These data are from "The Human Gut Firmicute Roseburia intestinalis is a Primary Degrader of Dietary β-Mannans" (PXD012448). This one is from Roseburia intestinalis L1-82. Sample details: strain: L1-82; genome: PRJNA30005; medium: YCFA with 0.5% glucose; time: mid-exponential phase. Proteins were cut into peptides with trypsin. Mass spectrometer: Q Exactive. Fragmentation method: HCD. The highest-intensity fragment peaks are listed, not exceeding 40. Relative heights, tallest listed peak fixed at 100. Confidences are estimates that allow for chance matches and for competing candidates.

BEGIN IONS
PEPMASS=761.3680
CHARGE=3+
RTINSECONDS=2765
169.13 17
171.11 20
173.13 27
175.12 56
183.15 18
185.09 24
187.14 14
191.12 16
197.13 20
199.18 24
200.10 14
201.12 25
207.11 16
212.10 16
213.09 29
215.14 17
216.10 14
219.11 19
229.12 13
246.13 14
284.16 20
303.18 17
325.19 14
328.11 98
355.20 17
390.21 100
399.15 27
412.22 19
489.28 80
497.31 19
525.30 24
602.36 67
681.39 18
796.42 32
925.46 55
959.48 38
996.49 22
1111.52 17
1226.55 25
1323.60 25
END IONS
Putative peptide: SPVAGIGVDYPDDAYC(cam)LVSQR, probability 99%
Elemental formula: C99H152N26O34S; Theoretical neutral mass: 2281.0685 Da; Explained intensity: 80%; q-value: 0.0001; Neutral mass: 2281.082 Da
Ions assigned: 169.13 is internal-PV-CO, 171.11 is internal-VA, 175.12 is y1, 185.09 is b2, 197.13 is internal-PV, 213.09 is internal-PD, 216.10 is internal-SQ, 284.16 is b3, 303.18 is y2, 325.19 is internal-PVAG, 328.11 is internal-PDD, 355.20 is b4, 390.21 is y3, 399.15 is internal-PDDA, 412.22 is b5, 489.28 is y4, 497.31 is a6, 525.30 is b6, 602.36 is y5, 681.39 is b8, 796.42 is b9, 925.46 is y7, 959.48 is b10, 996.49 is y8, 1111.52 is y9, 1226.55 is y10, 1323.60 is y11